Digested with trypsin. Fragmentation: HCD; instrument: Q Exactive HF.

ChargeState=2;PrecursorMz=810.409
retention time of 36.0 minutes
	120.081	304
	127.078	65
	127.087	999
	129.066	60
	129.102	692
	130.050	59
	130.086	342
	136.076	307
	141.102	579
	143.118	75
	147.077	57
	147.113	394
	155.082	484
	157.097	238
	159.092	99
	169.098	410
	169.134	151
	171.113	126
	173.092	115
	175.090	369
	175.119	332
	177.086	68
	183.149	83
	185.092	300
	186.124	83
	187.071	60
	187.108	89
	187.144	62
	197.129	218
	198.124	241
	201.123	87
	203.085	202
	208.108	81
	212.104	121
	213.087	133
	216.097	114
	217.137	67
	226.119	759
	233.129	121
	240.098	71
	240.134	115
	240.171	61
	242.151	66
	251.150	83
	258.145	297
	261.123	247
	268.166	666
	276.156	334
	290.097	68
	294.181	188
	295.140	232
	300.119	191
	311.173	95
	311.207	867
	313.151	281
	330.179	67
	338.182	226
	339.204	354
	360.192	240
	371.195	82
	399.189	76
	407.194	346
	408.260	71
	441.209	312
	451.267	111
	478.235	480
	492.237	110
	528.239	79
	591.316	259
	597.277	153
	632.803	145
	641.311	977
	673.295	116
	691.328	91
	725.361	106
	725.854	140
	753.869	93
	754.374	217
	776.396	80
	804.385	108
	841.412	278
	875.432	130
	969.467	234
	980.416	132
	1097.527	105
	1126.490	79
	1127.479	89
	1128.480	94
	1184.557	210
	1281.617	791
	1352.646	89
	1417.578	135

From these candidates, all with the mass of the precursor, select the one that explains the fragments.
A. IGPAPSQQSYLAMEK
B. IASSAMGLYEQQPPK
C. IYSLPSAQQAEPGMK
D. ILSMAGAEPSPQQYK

Choice A (IGPAPSQQSYLAMEK). Compare the matched b and y ions: 18 for A, 2 for B, 2 for C and 2 for D.

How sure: 99%
Assigned peaks: 147.11 y(1) +K | 276.16 y(2) +E | 407.19 y(3) +M | 478.24 y(4) +A | 591.32 y(5) +L | 754.37 y(6) +Y | 841.41 y(7) +S | 969.47 y(8) +Q | 1097.53 y(9) +Q | 1184.56 y(10) +S | 1281.62 y(11) +P | 641.31 y(11)(2+) | 1352.65 y(12) +A | 725.36 y(13)(2+) +P | 753.87 y(14)(2+) +G | 171.11 b(2) +IG | 268.17 b(3) +P | 339.20 b(4) +A | 129.10 y(1)-H2O | 130.09 y(1)-NH3 | 258.15 y(2)-H2O | 632.80 y(11)-NH3(2+) | 143.12 a(2) | 240.17 a(3) | 311.21 a(4) | 226.12 int. GPA | 295.14 int. PSQ-H2O | 313.15 int. PSQ | 441.21 int. PSQQ | 528.24 int. PSQQS | 136.08 Imm-Y